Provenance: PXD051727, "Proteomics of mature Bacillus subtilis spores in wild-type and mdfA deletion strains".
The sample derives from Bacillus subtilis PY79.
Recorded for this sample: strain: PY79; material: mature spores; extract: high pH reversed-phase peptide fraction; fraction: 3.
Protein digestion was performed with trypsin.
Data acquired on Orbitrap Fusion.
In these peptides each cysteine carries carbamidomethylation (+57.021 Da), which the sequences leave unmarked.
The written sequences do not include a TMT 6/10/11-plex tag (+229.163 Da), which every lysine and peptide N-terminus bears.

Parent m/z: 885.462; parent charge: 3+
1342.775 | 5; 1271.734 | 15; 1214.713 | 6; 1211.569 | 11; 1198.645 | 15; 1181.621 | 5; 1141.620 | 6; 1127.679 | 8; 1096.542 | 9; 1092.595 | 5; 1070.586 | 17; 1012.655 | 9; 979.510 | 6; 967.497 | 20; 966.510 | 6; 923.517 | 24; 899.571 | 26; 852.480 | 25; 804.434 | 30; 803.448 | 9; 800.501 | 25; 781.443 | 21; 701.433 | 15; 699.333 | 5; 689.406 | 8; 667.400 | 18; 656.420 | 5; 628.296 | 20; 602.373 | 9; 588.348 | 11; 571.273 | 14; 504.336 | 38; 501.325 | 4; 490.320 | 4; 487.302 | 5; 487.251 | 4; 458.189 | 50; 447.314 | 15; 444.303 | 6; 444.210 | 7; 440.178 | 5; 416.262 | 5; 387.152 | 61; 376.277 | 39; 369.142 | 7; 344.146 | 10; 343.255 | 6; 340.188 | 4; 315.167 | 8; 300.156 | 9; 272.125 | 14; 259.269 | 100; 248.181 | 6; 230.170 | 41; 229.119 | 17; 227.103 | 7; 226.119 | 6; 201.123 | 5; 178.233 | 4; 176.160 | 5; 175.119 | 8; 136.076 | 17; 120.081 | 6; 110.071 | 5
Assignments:
ion	m/z
Y immonium	136.08
y1	175.12
intact tag	230.17
b1	343.26
y4	416.26
b2	444.30
y5	487.30
b3	501.33
y6	588.35
b4	602.37
b5	689.41
y7	701.43
y8	800.50
b6	804.43
y9	899.57
b7	967.50
y10	1012.66
b8	1096.54
y11	1127.68
b9	1211.57
y12	1214.71
y13	1271.73
y14	1342.78
Hits: {"ITGTSN[Deamidated]YEDTAGSDIVVITAGIAR": 0.98}
Modified residues: deamidation on N6 | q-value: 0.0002 | Protein: Malate dehydrogenase (mdh, P49814) | Organism: Bacillus subtilis | Observed mass: 2653.364 Da | Residues the ladder does not order: G21-A23